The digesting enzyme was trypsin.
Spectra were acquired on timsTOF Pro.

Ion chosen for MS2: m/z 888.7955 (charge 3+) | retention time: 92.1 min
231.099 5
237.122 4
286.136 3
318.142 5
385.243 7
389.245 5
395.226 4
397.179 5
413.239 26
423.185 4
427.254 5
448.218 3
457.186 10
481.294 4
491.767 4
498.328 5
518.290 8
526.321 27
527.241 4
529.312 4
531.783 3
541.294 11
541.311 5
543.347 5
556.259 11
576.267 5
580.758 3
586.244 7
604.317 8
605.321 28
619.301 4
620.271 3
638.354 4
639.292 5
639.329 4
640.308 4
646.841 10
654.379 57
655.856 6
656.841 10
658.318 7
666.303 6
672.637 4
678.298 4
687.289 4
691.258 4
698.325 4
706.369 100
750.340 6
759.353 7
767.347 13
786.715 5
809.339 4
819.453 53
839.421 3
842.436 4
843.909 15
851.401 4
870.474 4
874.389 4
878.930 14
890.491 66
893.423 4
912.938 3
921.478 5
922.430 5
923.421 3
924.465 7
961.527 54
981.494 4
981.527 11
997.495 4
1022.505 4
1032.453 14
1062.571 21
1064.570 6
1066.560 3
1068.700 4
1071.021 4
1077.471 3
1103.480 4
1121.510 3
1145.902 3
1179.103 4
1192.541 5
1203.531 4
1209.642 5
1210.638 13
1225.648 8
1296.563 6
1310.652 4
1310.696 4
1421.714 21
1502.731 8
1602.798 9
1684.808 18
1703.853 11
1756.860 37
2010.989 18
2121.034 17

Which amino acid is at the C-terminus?
Residue: arginine (R).

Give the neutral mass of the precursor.
That works out to 2663.365 Da: (m/z − 1.00728) × 3.

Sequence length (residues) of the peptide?
Residues: 24.

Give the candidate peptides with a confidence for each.
LAVEIQPTEEVTEYTAAITSETLR - 0.99

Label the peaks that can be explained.
  231.099 internal-TE
  385.243 a4+
  389.245 y3+
  395.226 b4-H2O+
  413.239 b4+
  498.328 a5+
  518.290 y4+
  526.321 b5+
  531.783 y10++
  556.259 internal-PTEEV
  604.317 y11-H2O++
  605.321 y5+
  654.379 b6+
  706.369 y6+
  819.453 y7+
  842.436 y15++
  890.491 y8+
  961.527 y9+
  981.527 b9+
  997.495 y18-NH3++
  1062.571 y10+
  1209.642 b11+
  1225.648 y11+
  1310.696 b12+
  1421.714 b13-H2O+
  1602.798 b14+
  1703.853 b15+
  1756.860 b16-H2O+
  2010.989 y18+
  2121.034 y19-H2O+

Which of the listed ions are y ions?
y3, y4, y5, y6, y7, y8, y9, y10, y11, y15 and y18.